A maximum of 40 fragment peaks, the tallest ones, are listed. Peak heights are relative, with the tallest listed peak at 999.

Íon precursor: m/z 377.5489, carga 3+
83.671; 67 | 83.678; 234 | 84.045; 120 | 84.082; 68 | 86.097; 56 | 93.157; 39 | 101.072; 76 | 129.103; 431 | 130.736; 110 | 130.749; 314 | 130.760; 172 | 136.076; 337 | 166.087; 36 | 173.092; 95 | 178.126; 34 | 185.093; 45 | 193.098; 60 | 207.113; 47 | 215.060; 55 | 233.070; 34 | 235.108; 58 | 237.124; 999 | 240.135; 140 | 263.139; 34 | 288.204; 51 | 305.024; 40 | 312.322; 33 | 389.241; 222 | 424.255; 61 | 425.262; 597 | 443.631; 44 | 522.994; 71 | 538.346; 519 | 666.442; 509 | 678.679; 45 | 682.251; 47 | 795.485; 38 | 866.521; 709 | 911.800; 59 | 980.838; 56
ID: TYAEKLHRL (confidence 99%)
PTMs: none; Calculated mass: 1129.6244 Da; Explained intensity: 64%; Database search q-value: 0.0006; Source protein: Dystonin (DST, Q03001); Position in protein: 672-680; Taxon: Homo sapiens; Observed mass: 1129.625 Da
Ion assignments:
83.671; 67 "n/a" | 83.678; 234 "n/a" | 84.045; 120 "imm. E-H2O" | 84.082; 68 "imm. K-NH3" | 86.097; 56 "imm. L/I" | 93.157; 39 "n/a" | 101.072; 76 "n/a" | 129.103; 431 "n/a" | 130.736; 110 "n/a" | 130.749; 314 "n/a" | 130.760; 172 "n/a" | 136.076; 337 "imm. Y" | 166.087; 36 "n/a" | 173.092; 95 "n/a" | 178.126; 34 "n/a" | 185.093; 45 "n/a" | 193.098; 60 "n/a" | 207.113; 47 "int. YA-CO" | 215.060; 55 "n/a" | 233.070; 34 "n/a" | 235.108; 58 "int. YA" | 237.124; 999 "a2" | 240.135; 140 "n/a" | 263.139; 34 "n/a" | 288.204; 51 "y2" | 305.024; 40 "n/a" | 312.322; 33 "n/a" | 389.241; 222 "y6-H2O++" | 424.255; 61 "n/a" | 425.262; 597 "y3" | 443.631; 44 "n/a" | 522.994; 71 "n/a" | 538.346; 519 "y4" | 666.442; 509 "y5" | 678.679; 45 "n/a" | 682.251; 47 "n/a" | 795.485; 38 "y6" | 866.521; 709 "y7" | 911.800; 59 "n/a" | 980.838; 56 "n/a"

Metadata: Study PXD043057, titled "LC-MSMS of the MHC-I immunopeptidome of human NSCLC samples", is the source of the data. The sample comes from Homo sapiens. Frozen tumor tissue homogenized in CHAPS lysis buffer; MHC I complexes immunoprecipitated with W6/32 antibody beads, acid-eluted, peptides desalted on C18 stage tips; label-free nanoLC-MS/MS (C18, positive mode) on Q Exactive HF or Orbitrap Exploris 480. The samples were not digested with a protease.